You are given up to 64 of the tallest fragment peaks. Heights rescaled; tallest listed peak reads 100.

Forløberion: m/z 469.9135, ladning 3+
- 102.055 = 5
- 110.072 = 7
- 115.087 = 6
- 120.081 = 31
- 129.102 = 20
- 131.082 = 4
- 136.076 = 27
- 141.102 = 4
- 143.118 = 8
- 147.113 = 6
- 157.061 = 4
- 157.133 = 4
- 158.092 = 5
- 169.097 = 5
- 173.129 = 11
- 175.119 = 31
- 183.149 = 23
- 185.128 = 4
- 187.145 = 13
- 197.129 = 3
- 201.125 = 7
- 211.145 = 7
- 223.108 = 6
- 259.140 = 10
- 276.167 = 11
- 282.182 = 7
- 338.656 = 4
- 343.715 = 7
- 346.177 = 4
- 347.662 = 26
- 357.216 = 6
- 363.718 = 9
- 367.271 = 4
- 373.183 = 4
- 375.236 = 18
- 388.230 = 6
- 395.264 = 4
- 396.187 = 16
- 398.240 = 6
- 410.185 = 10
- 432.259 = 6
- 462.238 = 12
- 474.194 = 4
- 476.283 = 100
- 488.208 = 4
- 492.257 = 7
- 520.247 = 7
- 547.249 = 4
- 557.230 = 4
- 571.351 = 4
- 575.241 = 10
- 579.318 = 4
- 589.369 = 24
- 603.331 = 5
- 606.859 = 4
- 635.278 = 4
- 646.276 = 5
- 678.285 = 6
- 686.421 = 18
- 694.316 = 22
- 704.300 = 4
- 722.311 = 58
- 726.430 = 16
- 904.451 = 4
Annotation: 175.12 [y1], 276.17 [y2], 375.24 [y3], 476.28 [y4], 589.37 [y5], 686.42 [y6], 343.72 [y6^2+], 603.33 [y10^2+], 474.19 [b4], 575.24 [b5], 722.31 [b6], 410.19 [b7^2+], 158.09 [y1-17], 259.14 [y2-17], 557.23 [b5-18], 704.30 [b6-18], 547.25 [a5], 694.32 [a6], 173.13 [internal-TV-28], 183.15 [internal-PI-28], 201.13 [internal-TV], 211.15 [internal-PI], 346.18 [internal-TFP], 373.18 [internal-DRT], 488.21 [internal-DDRT], 120.08 [imm. F]
Candidate sequences:
- SDDRTFPITVTR, probability 0.99
Modifications: none
Precursor mass error: +2.3 ppm
Intensity explained: 60%
Backbone bonds with an ion: 9 of 11
Stretches of unproven order: S1-D2, D3-R4

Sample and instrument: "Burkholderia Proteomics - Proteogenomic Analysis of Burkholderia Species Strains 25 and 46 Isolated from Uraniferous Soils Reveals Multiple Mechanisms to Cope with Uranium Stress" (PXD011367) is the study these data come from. Species of origin: Burkholderia sp. H5.7(2011). Recorded for this sample: strain: SRS-46; genome: SAMN08567954; material: cells; treatment: uranyl nitrate; dose: 1000 µM uranium; time: 1 day; medium: 4 M medium with 0.04% yeast extract. The proteins had been digested by trypsin. MS used: Q Exactive.